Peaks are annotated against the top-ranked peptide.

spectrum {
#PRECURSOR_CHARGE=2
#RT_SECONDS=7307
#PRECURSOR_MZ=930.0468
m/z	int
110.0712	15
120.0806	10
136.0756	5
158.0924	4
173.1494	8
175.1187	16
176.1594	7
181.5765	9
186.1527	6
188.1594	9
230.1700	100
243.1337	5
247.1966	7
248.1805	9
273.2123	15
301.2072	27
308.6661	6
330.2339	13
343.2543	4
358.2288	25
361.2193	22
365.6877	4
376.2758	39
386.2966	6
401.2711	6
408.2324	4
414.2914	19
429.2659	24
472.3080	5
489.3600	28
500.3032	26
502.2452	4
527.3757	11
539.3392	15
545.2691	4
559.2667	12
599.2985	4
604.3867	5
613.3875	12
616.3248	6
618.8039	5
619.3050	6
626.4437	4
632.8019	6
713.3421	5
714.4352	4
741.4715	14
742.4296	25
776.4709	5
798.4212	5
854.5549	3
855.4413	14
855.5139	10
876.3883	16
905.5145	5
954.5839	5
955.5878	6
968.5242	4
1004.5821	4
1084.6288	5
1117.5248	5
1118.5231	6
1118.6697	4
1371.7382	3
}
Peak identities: 376.2758 -> y1 +K(+229.16), 489.3600 -> y2 +L, 604.3867 -> y3 +D, 776.4709 -> y5 +AT, 905.5145 -> y6 +E, 1004.5821 -> y7 +V, 358.2288 -> b1 +(+229.16)-Q, 429.2659 -> b2 +A, 500.3032 -> b3 +A, 613.3875 -> b4 +L, 742.4296 -> b5 +E, 855.5139 -> b6 +L, 954.5839 -> b7 +V, 330.2339 -> a1, 401.2711 -> a2, 472.3080 -> a3, 714.4352 -> a5, 230.1700 -> cleaved tag
Peptide candidates:
- (+229.16)-QAALELVEATDLK(+229.16), 99%
PTMs: a TMT 6/10/11-plex tag on the N-terminus and a TMT 6/10/11-plex tag on K13; Calculated monoisotopic mass: 1858.0817 Da; Share of listed intensity explained: 47%; Bonds covered: 11 of 12; Protein match: Kinase non-catalytic C-lobe domain-containing protein 1 (Kndc1, Q0KK55); Protein positions: 730-742; Species: Mus musculus
Probably co-isolated: (+229.16)-AILVDLEPGTM(+15.99)DSVR, 2+, precursor 931.00. Ions: 175.1187 -> y1, 361.2193 -> y3, 414.2914 -> b2, 527.3757 -> b3, 626.4437 -> b4, 741.4715 -> b5, 854.5549 -> b6

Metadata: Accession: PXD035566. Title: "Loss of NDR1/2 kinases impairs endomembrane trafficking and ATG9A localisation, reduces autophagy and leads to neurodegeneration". The specimen is from Mus musculus. Conditions of this sample: strain: C57BL/6J background; material: hippocampus; time: postnatal day 20; extract: total proteome (phospho-enrichment flow-through), high-pH reversed-phase fraction; tmt mix: 5 control and 5 Ndr1/2 double knockout hippocampi; fraction: high-pH fraction 4. Proteins were digested with trypsin. MS/MS on Orbitrap Eclipse, fragmentation by HCD.